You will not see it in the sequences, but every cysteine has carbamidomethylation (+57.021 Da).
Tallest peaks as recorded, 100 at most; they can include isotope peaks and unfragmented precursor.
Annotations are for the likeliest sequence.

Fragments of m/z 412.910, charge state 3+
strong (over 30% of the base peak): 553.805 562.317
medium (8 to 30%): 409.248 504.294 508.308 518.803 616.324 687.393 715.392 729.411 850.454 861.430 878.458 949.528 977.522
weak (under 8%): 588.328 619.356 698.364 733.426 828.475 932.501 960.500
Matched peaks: 409.25 is y3 +YVK | 508.31 is y4 +V | 733.43 is y6 +PQ | 518.80 is y8^2 +RF | 562.32 is y9^2 +S | 504.29 is b4 | 729.41 is b6 +PQ | 828.48 is b7 +V | 553.81 is y9-NH3^2
Peptide: LSRFPQVYVK (99%)
Mods: none; Matched intensity: 58%; Neutral mass: 1235.708 Da; Stretches of unproven order: R3-F4, P5-Q6, Y8-K10

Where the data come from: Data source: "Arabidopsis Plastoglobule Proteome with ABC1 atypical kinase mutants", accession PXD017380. This sample is of Arabidopsis thaliana origin. Experimental condition: strain: Col-0; time: 2.5 weeks growth; medium: soil, 16 hour photoperiod. For digestion, trypsin was used. The peptides were measured on Q Exactive.